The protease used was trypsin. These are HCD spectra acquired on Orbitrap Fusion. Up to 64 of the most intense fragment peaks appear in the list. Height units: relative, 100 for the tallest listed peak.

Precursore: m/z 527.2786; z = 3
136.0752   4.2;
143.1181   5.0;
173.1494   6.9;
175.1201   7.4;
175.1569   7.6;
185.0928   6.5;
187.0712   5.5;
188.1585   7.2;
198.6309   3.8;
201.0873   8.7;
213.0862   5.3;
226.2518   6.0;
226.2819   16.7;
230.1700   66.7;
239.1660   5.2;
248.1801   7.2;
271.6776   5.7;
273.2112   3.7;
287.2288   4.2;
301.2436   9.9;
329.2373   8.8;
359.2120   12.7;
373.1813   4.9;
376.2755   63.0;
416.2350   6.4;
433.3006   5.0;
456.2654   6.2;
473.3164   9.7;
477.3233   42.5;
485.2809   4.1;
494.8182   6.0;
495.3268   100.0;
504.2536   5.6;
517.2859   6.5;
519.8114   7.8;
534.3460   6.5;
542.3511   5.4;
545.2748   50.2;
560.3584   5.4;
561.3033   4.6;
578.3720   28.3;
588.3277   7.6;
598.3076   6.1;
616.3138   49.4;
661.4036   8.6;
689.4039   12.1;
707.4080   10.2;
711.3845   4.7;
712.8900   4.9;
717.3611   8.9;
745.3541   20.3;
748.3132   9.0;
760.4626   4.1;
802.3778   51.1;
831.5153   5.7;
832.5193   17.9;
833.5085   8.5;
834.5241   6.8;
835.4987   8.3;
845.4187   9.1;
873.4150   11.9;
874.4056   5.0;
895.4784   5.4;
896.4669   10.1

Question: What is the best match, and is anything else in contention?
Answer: [+229.1629]-EGEAEGAETTK[+229.1629]
Assignment confidence: high, 99%

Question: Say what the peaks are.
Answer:
187.0712  internal-GE
201.0873  internal-EA
230.1700  tag ion
239.1660  y2++
359.2120  b1
376.2755  y1
416.2350  b2
477.3233  y2
517.2859  a3
545.2748  b3
560.3584  y3-H2O
578.3720  y3
598.3076  b4-H2O
616.3138  b4
689.4039  y4-H2O
707.4080  y4
717.3611  a5
745.3541  b5
802.3778  b6
845.4187  a7
873.4150  b7

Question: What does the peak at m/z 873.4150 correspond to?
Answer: m/z: 873.4150 | Ion: b7 | Description: the first 7 residues (EGEAEGA), charge 1+

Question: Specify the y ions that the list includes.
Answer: y1, y2, y3 and y4.

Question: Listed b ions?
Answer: b1, b2, b3, b4, b5, b6 and b7.

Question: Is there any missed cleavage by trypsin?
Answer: It has none.